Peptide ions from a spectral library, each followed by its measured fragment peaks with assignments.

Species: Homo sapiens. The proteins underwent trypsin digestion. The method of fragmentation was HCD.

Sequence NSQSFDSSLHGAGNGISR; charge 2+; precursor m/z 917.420
110.0720, 662 Imm-H
122.7798, 452
136.0989, 464
175.1197, 1452 y1+
216.0999, 1050
238.5466, 620
251.1493, 745 int(LH)
284.0084, 643
316.1281, 775
326.3354, 703
330.1405, 830 b3+
359.2071, 766
469.6971, 792
489.9455, 822
509.9928, 2818
603.3192, 4608 y6+
674.3605, 1187 y7+
731.3758, 10000 y8+
773.2642, 762
808.3904, 975 y16-NH3++
834.3518, 940
868.4326, 6432 y9+
908.4296, 1007 prec-H2O++
908.9196, 1332 prec-NH3++
981.5242, 1472 y10+
1024.4263, 985
1103.4866, 1285 b10+
1155.5842, 4110 y12+
1270.6083, 2756 y13+
1417.6742, 1282 y14+
1504.7106, 1685 y15+
Chance of being right: 0.90